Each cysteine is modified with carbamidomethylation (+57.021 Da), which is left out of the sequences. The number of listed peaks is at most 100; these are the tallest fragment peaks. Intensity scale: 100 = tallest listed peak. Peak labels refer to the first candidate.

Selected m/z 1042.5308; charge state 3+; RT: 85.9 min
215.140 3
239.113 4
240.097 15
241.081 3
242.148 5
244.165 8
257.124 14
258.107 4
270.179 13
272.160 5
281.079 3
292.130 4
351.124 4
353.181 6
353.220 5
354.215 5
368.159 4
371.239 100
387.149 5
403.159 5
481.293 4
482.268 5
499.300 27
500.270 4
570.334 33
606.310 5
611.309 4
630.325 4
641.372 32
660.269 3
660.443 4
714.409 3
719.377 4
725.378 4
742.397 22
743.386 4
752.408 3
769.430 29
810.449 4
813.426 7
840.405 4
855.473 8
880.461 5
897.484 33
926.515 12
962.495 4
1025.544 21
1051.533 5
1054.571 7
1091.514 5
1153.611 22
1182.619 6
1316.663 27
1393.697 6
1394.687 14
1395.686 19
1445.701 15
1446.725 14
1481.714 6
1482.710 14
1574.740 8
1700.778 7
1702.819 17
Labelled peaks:
y(3) +PVR: 371.24
y(4) +Q: 499.30
y(5) +A: 570.33
y(6) +A: 641.37
y(7) +Q: 769.43
y(8) +Q: 897.48
y(9) +Q: 1025.54
y(10) +Q: 1153.61
y(11) +Y: 1316.66
y(12) +E: 1445.70
y(13) +E: 1574.74
y(14) +Q: 1702.82
b(5): 500.27
b(7) +LE: 742.40
b(8) +L: 855.47
b(9) +A: 926.52
b(10) +Q: 1054.57
b(11) +Q: 1182.62
y(3)-NH3: 354.22
y(7)-NH3: 752.41
y(8)-NH3: 880.46
y(18)-H2O²⁺: 1091.51
b(5)-H2O: 482.27
LT internal: 215.14
QE-H2O internal: 240.10
QL internal: 242.15
QQ internal: 257.12
QE internal: 258.11
GLT internal: 272.16
YQ internal: 292.13
QEE internal: 387.15
Best hit: LGLTDLELAQQLQQEEYQQQQAAQPVR
Reliability: 99%
PTMs: none; Molecular formula: C134H217N39O47; Theoretical neutral mass: 3124.5789 Da; Intensity explained: 72%; Cleavages seen: 18 of 26; Protein: Ubiquitin carboxyl-terminal hydrolase MINDY-1 (MINDY1, Q8N5J2); Location: 408-434; Protein's organism: Homo sapiens; Precursor neutral mass: 3124.571 Da; Order not shown by the fragments: L1-D5, L6-E7, L12-Q13, P25-R27

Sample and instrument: Taxonomy: Homo sapiens. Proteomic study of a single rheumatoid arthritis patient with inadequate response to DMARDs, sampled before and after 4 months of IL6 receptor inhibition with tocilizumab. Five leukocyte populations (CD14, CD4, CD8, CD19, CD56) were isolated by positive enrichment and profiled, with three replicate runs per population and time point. The peptide ions were fragmented by HCD.